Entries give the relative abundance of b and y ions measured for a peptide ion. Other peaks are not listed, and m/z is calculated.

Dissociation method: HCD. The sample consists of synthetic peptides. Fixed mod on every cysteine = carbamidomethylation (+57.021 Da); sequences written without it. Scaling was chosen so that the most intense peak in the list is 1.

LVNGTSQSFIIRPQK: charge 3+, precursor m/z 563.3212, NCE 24
147.11/0.010 y1;
213.16/0.162 b2;
327.20/0.025 b3;
372.22/0.018 y3;
451.28/0.007 y7²⁺;
485.27/0.008 b5;
528.33/0.017 y4;
558.83/0.008 y9²⁺;
602.35/0.047 y10²⁺;
641.41/0.021 y5;
652.87/0.034 y11²⁺;
681.38/0.115 y12²⁺;
738.40/1.000 y13²⁺;
754.49/0.010 y6;
787.39/0.009 b8;
787.94/0.083 y14²⁺;
988.59/0.016 y8

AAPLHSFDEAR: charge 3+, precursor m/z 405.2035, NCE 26
143.08/0.399 b2;
175.12/0.083 y1;
246.16/0.304 y2;
289.16/0.024 b6²⁺;
319.15/0.019 y5²⁺;
375.20/0.233 y3;
431.20/1.000 y7²⁺;
487.74/0.249 y8²⁺;
490.23/0.350 y4;
536.26/0.744 y9²⁺;
571.78/0.098 y10²⁺;
637.29/0.230 y5;
724.33/0.580 y6;
861.38/0.327 y7;
974.47/0.059 y8

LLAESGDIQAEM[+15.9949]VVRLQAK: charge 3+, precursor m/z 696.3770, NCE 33
147.11/0.107 y1;
218.15/0.211 y2;
227.18/0.976 b2;
298.21/0.216 b3;
346.21/0.072 y3;
427.26/0.069 b4;
459.29/0.082 y4;
580.83/0.112 y10²⁺;
615.39/0.293 y5;
644.86/0.153 y11²⁺;
701.40/0.230 y12²⁺;
714.46/0.173 y6;
758.91/0.071 y13²⁺;
787.42/0.215 y14²⁺;
813.53/0.118 y7;
830.94/0.550 y15²⁺;
895.46/0.334 y16²⁺;
930.98/1.000 y17²⁺;
960.57/0.121 y8;
987.52/0.073 y18²⁺;
1089.61/0.159 y9;
1160.65/0.287 y10;
1288.70/0.151 y11;
1401.79/0.037 y12

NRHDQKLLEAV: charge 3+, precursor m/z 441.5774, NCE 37
118.09/0.824 y1;
189.12/0.268 y2;
204.61/0.058 b3²⁺;
262.12/0.124 b4²⁺;
271.15/0.267 b2;
326.15/0.235 b5²⁺;
390.20/0.316 b6²⁺;
408.21/0.198 b3;
446.74/0.354 b7²⁺;
503.28/0.057 b8²⁺;
523.24/1.000 b4;
544.33/0.035 y5;
651.30/0.853 b5;
779.39/0.175 b6;
892.47/0.055 b7